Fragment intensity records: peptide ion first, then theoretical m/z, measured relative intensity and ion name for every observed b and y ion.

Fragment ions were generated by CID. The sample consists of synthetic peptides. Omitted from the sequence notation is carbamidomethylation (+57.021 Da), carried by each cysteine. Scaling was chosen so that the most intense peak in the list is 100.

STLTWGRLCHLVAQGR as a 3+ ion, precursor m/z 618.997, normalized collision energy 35
productMz:175.119 | y:1 | ann:y1
productMz:189.087 | y:1 | ann:b2
productMz:216.122 | y:1 | ann:y4++
productMz:232.140 | y:1 | ann:y2
productMz:302.171 | y:1 | ann:b3
productMz:322.198 | y:1 | ann:y6++
productMz:360.199 | y:3 | ann:y3
productMz:390.727 | y:8 | ann:y7++
productMz:401.714 | y:1 | ann:b7++
productMz:403.219 | y:5 | ann:b4
productMz:431.236 | y:25 | ann:y4
productMz:458.256 | y:2 | ann:b8++
productMz:470.743 | y:6 | ann:y8++
productMz:527.285 | y:3 | ann:y9++
productMz:530.305 | y:54 | ann:y5
productMz:538.271 | y:2 | ann:b9++
productMz:589.298 | y:8 | ann:b5
productMz:605.335 | y:8 | ann:y10++
productMz:606.801 | y:62 | ann:b10++
productMz:633.846 | y:50 | ann:y11++
productMz:643.389 | y:29 | ann:y6
productMz:646.320 | y:2 | ann:b6
productMz:663.343 | y:56 | ann:b11++
productMz:712.877 | y:28 | ann:b12++
productMz:726.886 | y:80 | ann:y12++
productMz:748.396 | y:7 | ann:b13++
productMz:777.410 | y:100 | ann:y13++
productMz:780.448 | y:9 | ann:y7
productMz:802.421 | y:2 | ann:b7
productMz:812.425 | y:5 | ann:b14++
productMz:833.952 | y:63 | ann:y14++
productMz:840.936 | y:2 | ann:b15++
productMz:915.505 | y:3 | ann:b8
productMz:940.478 | y:2 | ann:y8
productMz:1053.562 | y:1 | ann:y9
productMz:1075.535 | y:8 | ann:b9
productMz:1212.594 | y:2 | ann:b10

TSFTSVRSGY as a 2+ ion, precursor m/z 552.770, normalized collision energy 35
productMz:182.081 | y:14 | ann:y1
productMz:189.087 | y:18 | ann:b2
productMz:239.103 | y:5 | ann:y2
productMz:291.156 | y:2 | ann:y5++
productMz:326.135 | y:17 | ann:y3
productMz:334.672 | y:1 | ann:y6++
productMz:336.155 | y:10 | ann:b3
productMz:385.196 | y:1 | ann:y7++
productMz:390.206 | y:1 | ann:b7++
productMz:433.722 | y:1 | ann:b8++
productMz:437.203 | y:26 | ann:b4
productMz:458.730 | y:94 | ann:y8++
productMz:462.233 | y:11 | ann:b9++
productMz:482.236 | y:56 | ann:y4
productMz:502.246 | y:6 | ann:y9++
productMz:524.235 | y:10 | ann:b5
productMz:581.304 | y:52 | ann:y5
productMz:623.304 | y:8 | ann:b6
productMz:668.336 | y:91 | ann:y6
productMz:769.384 | y:100 | ann:y7
productMz:779.405 | y:34 | ann:b7
productMz:866.437 | y:7 | ann:b8
productMz:916.452 | y:79 | ann:y8
productMz:923.458 | y:18 | ann:b9
productMz:1003.484 | y:2 | ann:y9

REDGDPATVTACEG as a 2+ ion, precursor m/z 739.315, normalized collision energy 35
productMz:286.151 | y:1 | ann:b2
productMz:365.113 | y:22 | ann:y3
productMz:371.162 | y:3 | ann:b7++
productMz:401.178 | y:3 | ann:b3
productMz:436.150 | y:7 | ann:y4
productMz:458.199 | y:1 | ann:b4
productMz:471.220 | y:1 | ann:b9++
productMz:537.197 | y:52 | ann:y5
productMz:557.262 | y:3 | ann:b11++
productMz:573.226 | y:34 | ann:b5
productMz:636.266 | y:14 | ann:y6
productMz:637.278 | y:15 | ann:b12++
productMz:670.279 | y:2 | ann:b6
productMz:701.799 | y:39 | ann:b13++
productMz:808.351 | y:1 | ann:y8
productMz:842.364 | y:16 | ann:b8
productMz:905.403 | y:23 | ann:y9
productMz:941.432 | y:100 | ann:b9
productMz:1020.430 | y:1 | ann:y10
productMz:1042.480 | y:20 | ann:b10
productMz:1077.452 | y:2 | ann:y11
productMz:1113.517 | y:25 | ann:b11
productMz:1192.479 | y:1 | ann:y12
productMz:1273.548 | y:7 | ann:b12

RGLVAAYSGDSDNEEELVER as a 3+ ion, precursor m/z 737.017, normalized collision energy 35
productMz:249.163 | y:1 | ann:b5++
productMz:304.162 | y:50 | ann:y2
productMz:323.182 | y:1 | ann:y5++
productMz:327.214 | y:2 | ann:b3
productMz:366.214 | y:5 | ann:b7++
productMz:387.703 | y:2 | ann:y6++
productMz:403.230 | y:39 | ann:y3
productMz:409.730 | y:6 | ann:b8++
productMz:426.282 | y:6 | ann:b4
productMz:438.240 | y:2 | ann:b9++
productMz:452.225 | y:3 | ann:y7++
productMz:495.754 | y:3 | ann:b10++
productMz:497.319 | y:5 | ann:b5
productMz:516.314 | y:24 | ann:y4
productMz:539.270 | y:17 | ann:b11++
productMz:566.759 | y:5 | ann:y9++
productMz:568.357 | y:23 | ann:b6
productMz:596.783 | y:8 | ann:b12++
productMz:610.276 | y:8 | ann:y10++
productMz:645.357 | y:32 | ann:y5
productMz:653.805 | y:13 | ann:b13++
productMz:667.789 | y:1 | ann:y11++
productMz:696.300 | y:11 | ann:y12++
productMz:718.326 | y:48 | ann:b14++
productMz:731.420 | y:20 | ann:b7
productMz:774.399 | y:47 | ann:y6
productMz:782.847 | y:32 | ann:b15++
productMz:818.452 | y:10 | ann:b8
productMz:821.347 | y:7 | ann:y14++
productMz:847.369 | y:41 | ann:b16++
productMz:856.866 | y:2 | ann:y15++
productMz:875.473 | y:6 | ann:b9
productMz:892.384 | y:3 | ann:y16++
productMz:903.911 | y:39 | ann:b17++
productMz:941.919 | y:1 | ann:y17++
productMz:953.445 | y:100 | ann:b18++
productMz:990.500 | y:10 | ann:b10
productMz:998.461 | y:2 | ann:y18++
productMz:1017.485 | y:23 | ann:y8
productMz:1017.966 | y:23 | ann:b19++
productMz:1026.971 | y:1 | ann:y19++
productMz:1077.532 | y:4 | ann:b11
productMz:1132.512 | y:7 | ann:y9
productMz:1192.559 | y:4 | ann:b12
productMz:1219.544 | y:4 | ann:y10
productMz:1306.602 | y:2 | ann:b13
productMz:1334.571 | y:1 | ann:y11
productMz:1391.592 | y:1 | ann:y12
productMz:1435.645 | y:1 | ann:b14
productMz:1478.624 | y:2 | ann:y13

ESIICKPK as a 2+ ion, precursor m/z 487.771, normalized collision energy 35
productMz:147.113 | y:1 | ann:y1
productMz:217.082 | y:7 | ann:b2
productMz:244.166 | y:18 | ann:y2
productMz:323.191 | y:14 | ann:y5++
productMz:330.166 | y:13 | ann:b3
productMz:366.191 | y:1 | ann:b6++
productMz:372.261 | y:21 | ann:y3
productMz:379.733 | y:21 | ann:y6++
productMz:423.249 | y:36 | ann:y7++
productMz:443.250 | y:6 | ann:b4
productMz:532.291 | y:100 | ann:y4
productMz:603.281 | y:3 | ann:b5
productMz:645.375 | y:77 | ann:y5
productMz:731.376 | y:4 | ann:b6
productMz:758.459 | y:23 | ann:y6
productMz:828.428 | y:5 | ann:b7
productMz:845.491 | y:1 | ann:y7

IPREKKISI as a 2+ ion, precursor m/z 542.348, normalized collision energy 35
productMz:211.144 | y:1 | ann:b2
productMz:219.134 | y:11 | ann:y2
productMz:332.218 | y:4 | ann:y3
productMz:359.229 | y:2 | ann:y6++
productMz:376.742 | y:28 | ann:b6++
productMz:433.285 | y:96 | ann:b7++
productMz:437.279 | y:5 | ann:y7++
productMz:460.313 | y:13 | ann:y4
productMz:476.801 | y:88 | ann:b8++
productMz:485.806 | y:100 | ann:y8++
productMz:496.288 | y:15 | ann:b4
productMz:588.408 | y:5 | ann:y5
productMz:624.383 | y:19 | ann:b5
productMz:717.451 | y:1 | ann:y6
productMz:752.478 | y:29 | ann:b6
productMz:865.562 | y:16 | ann:b7
productMz:873.552 | y:2 | ann:y7
productMz:952.594 | y:1 | ann:b8
productMz:970.604 | y:3 | ann:y8

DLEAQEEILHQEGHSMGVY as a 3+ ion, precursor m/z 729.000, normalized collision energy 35
productMz:229.118 | y:3 | ann:b2
productMz:281.150 | y:1 | ann:y2
productMz:338.171 | y:1 | ann:y3
productMz:347.155 | y:1 | ann:y6++
productMz:358.161 | y:4 | ann:b3
productMz:375.666 | y:1 | ann:y7++
productMz:429.198 | y:2 | ann:b4
productMz:440.187 | y:1 | ann:y8++
productMz:469.212 | y:1 | ann:y4
productMz:504.216 | y:1 | ann:y9++
productMz:556.244 | y:1 | ann:y5
productMz:557.257 | y:3 | ann:b5
productMz:572.746 | y:6 | ann:y10++
productMz:629.288 | y:3 | ann:y11++
productMz:653.817 | y:3 | ann:b11++
productMz:685.830 | y:4 | ann:y12++
productMz:686.299 | y:5 | ann:b6
productMz:693.302 | y:2 | ann:y6
productMz:718.339 | y:2 | ann:b12++
productMz:750.324 | y:7 | ann:y7
productMz:750.351 | y:7 | ann:y13++
productMz:814.872 | y:16 | ann:y14++
productMz:815.342 | y:16 | ann:b7
productMz:815.379 | y:16 | ann:b14++
productMz:858.895 | y:2 | ann:b15++
productMz:878.902 | y:22 | ann:y15++
productMz:879.367 | y:22 | ann:y8
productMz:914.420 | y:43 | ann:y16++
productMz:924.415 | y:4 | ann:b16++
productMz:928.426 | y:1 | ann:b8
productMz:952.926 | y:14 | ann:b17++
productMz:978.941 | y:47 | ann:y17++
productMz:1002.460 | y:100 | ann:b18++
productMz:1007.425 | y:1 | ann:y9
productMz:1035.484 | y:1 | ann:y18++
productMz:1041.510 | y:4 | ann:b9
productMz:1144.484 | y:1 | ann:y10
productMz:1178.569 | y:1 | ann:b10
productMz:1257.568 | y:1 | ann:y11
productMz:1306.627 | y:1 | ann:b11
productMz:1370.652 | y:1 | ann:y12
productMz:1435.670 | y:1 | ann:b12
productMz:1492.691 | y:1 | ann:b13
productMz:1499.695 | y:1 | ann:y13
productMz:1716.782 | y:1 | ann:b15

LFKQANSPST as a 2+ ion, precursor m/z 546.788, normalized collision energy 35
productMz:207.098 | y:4 | ann:y2
productMz:261.160 | y:25 | ann:b2
productMz:304.150 | y:72 | ann:y3
productMz:351.700 | y:1 | ann:b6++
productMz:389.255 | y:12 | ann:b3
productMz:391.182 | y:83 | ann:y4
productMz:395.216 | y:1 | ann:b7++
productMz:416.712 | y:1 | ann:y8++
productMz:443.743 | y:6 | ann:b8++
productMz:487.259 | y:41 | ann:b9++
productMz:490.246 | y:12 | ann:y9++
productMz:505.225 | y:26 | ann:y5
productMz:517.313 | y:13 | ann:b4
productMz:576.262 | y:9 | ann:y6
productMz:588.350 | y:36 | ann:b5
productMz:702.393 | y:84 | ann:b6
productMz:704.321 | y:47 | ann:y7
productMz:789.425 | y:79 | ann:b7
productMz:832.416 | y:100 | ann:y8
productMz:886.478 | y:2 | ann:b8
productMz:973.510 | y:5 | ann:b9
productMz:979.484 | y:7 | ann:y9